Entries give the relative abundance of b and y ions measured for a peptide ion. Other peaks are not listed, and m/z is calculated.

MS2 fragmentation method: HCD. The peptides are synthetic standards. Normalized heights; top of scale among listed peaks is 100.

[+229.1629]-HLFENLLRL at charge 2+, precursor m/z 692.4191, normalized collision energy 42
(132.10) 4 [y(1)]
(288.20) 17 [y(2)]
(367.23) 100 [b(1)]
(378.72) 33 [b(4)^2]
(401.29) 11 [y(3)]
(435.74) 63 [b(5)^2]
(480.31) 68 [b(2)]
(492.28) 9 [b(6)^2]
(514.37) 7 [y(4)]
(626.87) 4 [b(8)^2]
(627.38) 32 [b(3)]
(628.41) 34 [y(5)]
(756.42) 40 [b(4)]
(757.46) 17 [y(6)]
(870.47) 64 [b(5)]
(904.53) 67 [y(7)]
(983.55) 18 [b(6)]
(1017.61) 37 [y(8)]
(1096.64) 13 [b(7)]

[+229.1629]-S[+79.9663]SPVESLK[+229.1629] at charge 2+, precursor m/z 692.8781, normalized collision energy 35
(376.28) 100 [y(1)]
(397.17) 60 [b(1)]
(451.28) 5 [y(6)^2]
(484.20) 14 [b(2)]
(489.36) 31 [y(2)]
(576.39) 65 [y(3)]
(680.32) 6 [b(4)]
(705.43) 39 [y(4)]
(804.50) 11 [y(5)]
(809.36) 10 [b(5)]
(901.56) 83 [y(6)]
(988.59) 46 [y(7)]

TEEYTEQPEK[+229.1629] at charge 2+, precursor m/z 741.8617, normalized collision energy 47
(231.10) 100 [b(2)]
(360.14) 20 [b(3)]
(376.28) 58 [y(1)]
(505.32) 20 [y(2)]
(602.37) 77 [y(3)]
(730.43) 3 [y(4)]
(859.47) 3 [y(5)]

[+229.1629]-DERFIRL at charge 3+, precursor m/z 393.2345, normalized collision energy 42
(132.10) 7 [y(1)]
(288.20) 39 [y(2)]
(315.67) 30 [b(3)^2]
(345.20) 100 [b(1)]
(389.21) 5 [b(4)^2]
(401.29) 18 [y(3)]
(417.25) 15 [y(6)^2]
(445.75) 3 [b(5)^2]
(474.24) 11 [b(2)]
(548.36) 23 [y(4)]

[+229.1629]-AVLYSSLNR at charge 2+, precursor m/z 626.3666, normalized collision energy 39
(175.12) 92 [y(1)]
(289.16) 11 [y(2)]
(301.21) 100 [b(1)]
(400.28) 84 [b(2)]
(402.25) 8 [y(3)]
(489.28) 9 [y(4)]
(513.36) 85 [b(3)]
(576.31) 17 [y(5)]
(676.42) 35 [b(4)]
(739.37) 24 [y(6)]
(763.46) 26 [b(5)]
(850.49) 32 [b(6)]
(852.46) 29 [y(7)]
(951.53) 24 [y(8)]
(963.57) 6 [b(7)]
(1077.61) 15 [b(8)]

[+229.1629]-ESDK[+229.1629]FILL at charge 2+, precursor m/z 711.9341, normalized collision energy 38
(245.19) 3 [y(2)]
(359.21) 17 [b(1)]
(446.24) 4 [b(2)]
(459.77) 19 [b(4)^2]
(505.34) 3 [y(4)]
(533.30) 90 [b(5)^2]
(561.27) 43 [b(3)]
(589.84) 100 [b(6)^2]
(646.39) 49 [b(7)^2]
(862.60) 13 [y(5)]
(918.53) 1 [b(4)]
(977.62) 1 [y(6)]
(1064.66) 6 [y(7)]
(1178.68) 1 [b(6)]

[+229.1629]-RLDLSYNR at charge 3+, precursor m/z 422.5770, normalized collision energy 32
(175.12) 16 [y(1)]
(193.64) 8 [b(1)^2]
(250.18) 1 [b(2)^2]
(270.13) 1 [y(4)^2]
(289.16) 7 [y(2)]
(307.69) 100 [b(3)^2]
(364.24) 4 [b(4)^2]
(386.27) 1 [b(1)]
(407.75) 16 [b(5)^2]
(452.23) 16 [y(3)]
(489.28) 10 [b(6)^2]
(539.26) 30 [y(4)]
(546.31) 13 [b(7)^2]
(614.38) 1 [b(3)]
(652.34) 33 [y(5)]
(767.37) 3 [y(6)]
(814.50) 2 [b(5)]
(880.45) 2 [y(7)]

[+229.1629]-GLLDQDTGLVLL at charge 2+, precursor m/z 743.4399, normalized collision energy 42
(132.10) 4 [y(1)]
(245.19) 20 [y(2)]
(287.19) 10 [b(1)]
(400.28) 49 [b(2)]
(513.36) 72 [b(3)]
(514.36) 16 [y(5)]
(628.39) 100 [b(4)]
(756.45) 27 [b(5)]
(871.47) 46 [b(6)]
(972.52) 19 [b(7)]
(973.52) 9 [y(9)]
(1029.54) 88 [b(8)]
(1142.63) 19 [b(9)]

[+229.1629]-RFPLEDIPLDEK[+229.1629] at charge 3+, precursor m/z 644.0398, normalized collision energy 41
(193.64) 3 [b(1)^2]
(267.17) 1 [b(2)^2]
(315.70) 2 [b(3)^2]
(372.24) 3 [b(4)^2]
(376.28) 16 [y(1)]
(386.27) 6 [b(1)]
(415.74) 3 [y(5)^2]
(436.76) 11 [b(5)^2]
(494.28) 100 [b(6)^2]
(505.32) 28 [y(2)]
(533.34) 2 [b(2)]
(550.82) 3 [b(7)^2]
(599.35) 2 [b(8)^2]
(620.35) 29 [y(3)]
(713.40) 1 [b(10)^2]
(733.43) 17 [y(4)]
(830.48) 23 [y(5)]
(872.52) 4 [b(5)]
(943.57) 2 [y(6)]
(987.55) 30 [b(6)]
(1100.63) 2 [b(7)]

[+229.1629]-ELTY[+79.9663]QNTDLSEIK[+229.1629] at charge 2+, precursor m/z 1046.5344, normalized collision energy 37
(359.21) 98 [b(1)]
(376.28) 100 [y(1)]
(472.30) 54 [b(2)]
(489.36) 50 [y(2)]
(573.34) 38 [b(3)]
(618.40) 18 [y(3)]
(705.43) 31 [y(4)]
(816.37) 14 [b(4)]
(818.52) 37 [y(5)]
(933.55) 10 [y(6)]
(944.43) 12 [b(5)]
(1034.59) 10 [y(7)]
(1058.48) 10 [b(6)]
(1148.64) 12 [y(8)]
(1159.52) 3 [b(7)]
(1274.55) 19 [b(8)]
(1276.69) 6 [y(9)]
(1387.63) 5 [b(9)]
(1519.72) 3 [y(10)]
(1603.71) 4 [b(11)]
(1620.77) 3 [y(11)]
(1733.86) 3 [y(12)]

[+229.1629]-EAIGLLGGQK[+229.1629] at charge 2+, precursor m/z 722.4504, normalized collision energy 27
(359.21) 59 [b(1)]
(376.28) 35 [y(1)]
(430.25) 61 [b(2)]
(504.33) 9 [y(2)]
(543.33) 89 [b(3)]
(561.36) 24 [y(3)]
(600.36) 29 [b(4)]
(618.38) 97 [y(4)]
(713.44) 100 [b(5)]
(731.46) 54 [y(5)]
(826.52) 46 [b(6)]
(844.55) 12 [y(6)]
(883.55) 11 [b(7)]
(901.57) 57 [y(7)]
(1014.65) 17 [y(8)]
(1085.69) 22 [y(9)]

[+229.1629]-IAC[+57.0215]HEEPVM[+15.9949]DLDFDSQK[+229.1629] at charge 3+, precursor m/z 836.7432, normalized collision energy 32
(343.25) 11 [b(1)]
(356.19) 32 [b(4)^2]
(376.28) 40 [y(1)]
(414.29) 12 [b(2)]
(420.72) 61 [b(5)^2]
(485.24) 100 [b(6)^2]
(504.33) 20 [y(2)]
(533.76) 59 [b(7)^2]
(574.32) 35 [b(3)]
(583.30) 27 [b(8)^2]
(591.37) 75 [y(3)]
(656.82) 12 [b(9)^2]
(672.32) 1 [y(9)^2]
(706.39) 47 [y(4)]
(711.38) 27 [b(4)]
(714.33) 35 [b(10)^2]
(770.38) 8 [y(11)^2]
(770.87) 12 [b(11)^2]
(828.38) 12 [b(12)^2]
(840.42) 34 [b(5)]
(853.46) 44 [y(5)]
(901.92) 1 [b(13)^2]
(959.43) 2 [b(14)^2]
(968.49) 52 [y(6)]
(969.47) 95 [b(6)]
(1066.52) 2 [b(7)]
(1081.57) 15 [y(7)]
(1165.59) 6 [b(8)]
(1196.60) 16 [y(8)]
(1343.64) 5 [y(9)]
(1539.76) 2 [y(11)]
(1540.73) 3 [b(11)]